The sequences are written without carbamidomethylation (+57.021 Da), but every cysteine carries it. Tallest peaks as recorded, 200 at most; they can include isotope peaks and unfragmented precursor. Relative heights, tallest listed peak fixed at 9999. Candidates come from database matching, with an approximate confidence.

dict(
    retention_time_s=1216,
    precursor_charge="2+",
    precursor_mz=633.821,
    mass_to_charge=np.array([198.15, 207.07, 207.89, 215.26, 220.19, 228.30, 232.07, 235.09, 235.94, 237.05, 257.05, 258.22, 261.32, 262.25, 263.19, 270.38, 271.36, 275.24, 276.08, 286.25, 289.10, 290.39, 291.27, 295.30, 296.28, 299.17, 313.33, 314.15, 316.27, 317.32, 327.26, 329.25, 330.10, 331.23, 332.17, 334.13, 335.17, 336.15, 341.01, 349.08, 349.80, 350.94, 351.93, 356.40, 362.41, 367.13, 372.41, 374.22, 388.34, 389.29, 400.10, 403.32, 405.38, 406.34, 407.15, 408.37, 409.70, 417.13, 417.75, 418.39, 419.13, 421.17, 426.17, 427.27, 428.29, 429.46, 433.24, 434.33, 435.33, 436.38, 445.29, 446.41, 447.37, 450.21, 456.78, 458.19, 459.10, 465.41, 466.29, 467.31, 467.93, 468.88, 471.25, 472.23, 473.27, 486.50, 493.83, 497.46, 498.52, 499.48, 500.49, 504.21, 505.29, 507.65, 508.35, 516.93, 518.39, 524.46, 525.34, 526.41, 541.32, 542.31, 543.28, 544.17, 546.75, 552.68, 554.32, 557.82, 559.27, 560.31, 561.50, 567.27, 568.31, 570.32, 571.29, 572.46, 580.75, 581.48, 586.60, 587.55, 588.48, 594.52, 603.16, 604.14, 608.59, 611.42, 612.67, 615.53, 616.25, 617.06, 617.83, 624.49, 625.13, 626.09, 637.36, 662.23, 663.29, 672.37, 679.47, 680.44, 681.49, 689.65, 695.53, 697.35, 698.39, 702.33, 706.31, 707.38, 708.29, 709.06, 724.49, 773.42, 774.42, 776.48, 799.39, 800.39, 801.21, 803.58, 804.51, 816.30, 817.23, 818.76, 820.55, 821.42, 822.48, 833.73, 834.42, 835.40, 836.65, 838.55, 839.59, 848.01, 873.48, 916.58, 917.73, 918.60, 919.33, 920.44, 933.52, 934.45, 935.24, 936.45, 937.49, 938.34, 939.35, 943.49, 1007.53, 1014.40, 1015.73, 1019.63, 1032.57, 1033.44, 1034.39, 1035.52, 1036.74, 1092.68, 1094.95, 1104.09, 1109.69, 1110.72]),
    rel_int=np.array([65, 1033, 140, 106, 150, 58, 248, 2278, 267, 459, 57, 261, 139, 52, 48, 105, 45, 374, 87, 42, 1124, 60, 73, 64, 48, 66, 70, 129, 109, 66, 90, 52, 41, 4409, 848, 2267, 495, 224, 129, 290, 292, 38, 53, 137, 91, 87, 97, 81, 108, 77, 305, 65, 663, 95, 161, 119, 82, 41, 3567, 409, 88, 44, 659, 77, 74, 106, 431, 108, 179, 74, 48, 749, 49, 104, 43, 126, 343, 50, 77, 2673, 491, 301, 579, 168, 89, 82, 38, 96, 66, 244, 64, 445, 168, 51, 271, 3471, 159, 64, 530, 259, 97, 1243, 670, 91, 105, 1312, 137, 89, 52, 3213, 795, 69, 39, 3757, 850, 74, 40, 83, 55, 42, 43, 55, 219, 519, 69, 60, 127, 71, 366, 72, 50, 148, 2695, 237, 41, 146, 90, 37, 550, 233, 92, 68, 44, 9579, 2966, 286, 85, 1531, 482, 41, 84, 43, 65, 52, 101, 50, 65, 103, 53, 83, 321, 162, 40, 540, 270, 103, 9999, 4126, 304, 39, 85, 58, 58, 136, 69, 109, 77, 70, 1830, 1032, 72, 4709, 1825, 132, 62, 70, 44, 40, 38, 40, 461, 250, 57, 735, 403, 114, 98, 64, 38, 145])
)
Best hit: YAVVHHNDVGR (confidence 99%)
Theoretical neutral mass: 1265.6265 Da | Share of listed intensity explained: 74% | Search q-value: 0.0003 | Taxon: Thermaerobacillus caldiproteolyticus | Precursor neutral mass: 1265.627 Da | Residues whose order the peaks leave open: G10-R11
Fragment annotation: 207.07 is a2 | 232.07 is y2 | 235.09 is b2 | 331.23 is y3 | 334.13 is b3 | 417.75 is y7^2 | 433.24 is b4 | 434.33 is b4 isotope | 467.31 is y8^2 | 516.93 is y9^2 | 542.31 is y5-H2O or a5 | 552.68 is y10^2 | 560.31 is y5 | 561.50 is y5 isotope | 570.32 is b5 | 571.29 is b5 isotope | 625.13 is precursor-H2O^2 | 697.35 is y6 | 698.39 is y6 isotope | 707.38 is b6 | 708.29 is b6 isotope | 821.42 is b7 | 822.48 is b7 isotope | 834.42 is y7 | 835.40 is y7 isotope | 933.52 is y8 | 934.45 is y8 isotope | 936.45 is b8 | 937.49 is b8 isotope | 1032.57 is y9 | 1033.44 is y9 isotope | 1035.52 is b9

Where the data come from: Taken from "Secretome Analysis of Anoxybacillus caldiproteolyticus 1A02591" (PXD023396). Source organism: Thermaerobacillus caldiproteolyticus. Digestion was done with trypsin. Spectra were acquired by CID fragmentation; the instrument was LTQ Orbitrap Elite. Low-resolution MS/MS; allow 0.5 m/z on fragment masses.